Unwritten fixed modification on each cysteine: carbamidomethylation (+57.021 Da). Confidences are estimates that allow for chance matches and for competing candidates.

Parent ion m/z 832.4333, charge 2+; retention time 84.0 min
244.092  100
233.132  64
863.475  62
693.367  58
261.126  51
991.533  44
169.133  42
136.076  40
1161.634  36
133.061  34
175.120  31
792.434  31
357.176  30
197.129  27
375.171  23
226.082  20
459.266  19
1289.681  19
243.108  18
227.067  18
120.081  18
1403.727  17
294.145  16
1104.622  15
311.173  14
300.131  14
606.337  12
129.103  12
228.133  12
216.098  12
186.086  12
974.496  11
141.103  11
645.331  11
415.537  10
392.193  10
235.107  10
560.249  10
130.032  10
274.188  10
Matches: {"M(ox)LNQGLQAVSFGQVR": 0.99}
Chemical formula: C71H118N22O22S; Intensity explained: 63%; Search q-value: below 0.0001; Organism: Proteus mirabilis; Neutral mass: 1662.852 Da; Order not fixed by the main ion series: M1-L2, G12-Q13
Interpreted peaks:
244.092  100 = ?
233.132  64 = a2
863.475  62 = y8
693.367  58 = y6
261.126  51 = b2
991.533  44 = y9
169.133  42 = ?
136.076  40 = ?
1161.634  36 = y11
133.061  34 = ?
175.120  31 = y1
792.434  31 = y7
357.176  30 = ?
197.129  27 = b2-CH4SO
375.171  23 = b3
226.082  20 = ?
459.266  19 = y4
1289.681  19 = y12
243.108  18 = internal NQ
227.067  18 = ?
120.081  18 = Imm-F
1403.727  17 = y13
294.145  16 = ?
1104.622  15 = y10
311.173  14 = b3-CH4SO
300.131  14 = internal NQG
606.337  12 = y5
129.103  12 = ?
228.133  12 = internal LN
216.098  12 = ?
186.086  12 = internal QG
974.496  11 = y9-NH3
141.103  11 = ?
645.331  11 = ?
415.537  10 = ?
392.193  10 = ?
235.107  10 = internal SF
560.249  10 = b5
130.032  10 = ?
274.188  10 = y2

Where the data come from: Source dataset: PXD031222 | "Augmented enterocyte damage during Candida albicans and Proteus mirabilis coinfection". Species listed for the study: Candida albicans and Proteus mirabilis HI4320. Cleavage enzyme: trypsin. Mass spectrometer: Q Exactive HF.